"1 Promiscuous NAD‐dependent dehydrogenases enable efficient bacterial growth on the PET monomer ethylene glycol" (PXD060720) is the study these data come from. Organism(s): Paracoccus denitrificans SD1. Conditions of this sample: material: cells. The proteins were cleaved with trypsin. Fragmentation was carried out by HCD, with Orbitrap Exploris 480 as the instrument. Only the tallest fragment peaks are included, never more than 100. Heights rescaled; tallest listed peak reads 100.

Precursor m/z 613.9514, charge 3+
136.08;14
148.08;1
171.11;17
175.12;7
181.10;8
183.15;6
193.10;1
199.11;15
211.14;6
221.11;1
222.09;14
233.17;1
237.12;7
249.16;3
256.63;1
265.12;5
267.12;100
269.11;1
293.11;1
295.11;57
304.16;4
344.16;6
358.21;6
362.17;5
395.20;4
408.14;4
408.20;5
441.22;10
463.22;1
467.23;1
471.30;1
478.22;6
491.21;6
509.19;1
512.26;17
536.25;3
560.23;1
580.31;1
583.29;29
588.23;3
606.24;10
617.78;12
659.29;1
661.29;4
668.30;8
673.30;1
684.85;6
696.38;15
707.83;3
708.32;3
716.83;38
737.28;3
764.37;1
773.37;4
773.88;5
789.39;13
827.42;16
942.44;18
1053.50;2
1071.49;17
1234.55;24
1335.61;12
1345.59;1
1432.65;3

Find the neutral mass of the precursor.
The expression (m/z − 1.00728) × 3 evaluates to 1838.832 Da.

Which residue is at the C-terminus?
Arginine (R).

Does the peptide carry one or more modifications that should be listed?
Negative.

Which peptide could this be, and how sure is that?
MYIPTYEDMLAAHER
ID confidence: high, 99%

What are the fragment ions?
a(2): 267.12
b(2): 295.11
y(12)++: 716.83
y(5): 583.29
y(10): 1234.55
y(8): 942.44
y(4): 512.26
int(PT-CO): 171.11
y(9): 1071.49
y(7): 827.42
int(PT): 199.11
y(6): 696.38
imm(Y): 136.08
y(11): 1335.61
y(10)++: 617.78
int(PTYED): 606.24
y(3): 441.22
int(PT-H2O): 181.10
y(11)++: 668.30
y(1): 175.12
int(TY-CO): 237.12
y(12)+++: 478.22
int(PTYE): 491.21
int(IP-CO): 183.15
int(IP): 211.14
int(PTY-H2O): 344.16
int(TY): 265.12
int(PTY): 362.17
b(3): 408.20
y(13)++ isotope: 773.88
y(13)++: 773.37
int(YED): 408.14
y(2): 304.16
y(12)-NH3++: 708.32
y(9)++: 536.25
int(PTYEDM): 737.28
y(12)-H2O++: 707.83
y(12): 1432.65
int(YE): 293.11
y(13)-H2O++: 764.37
y(3)++: 221.11
y(4)++: 256.63
y(11)-H2O++: 659.29
int(TYED): 509.19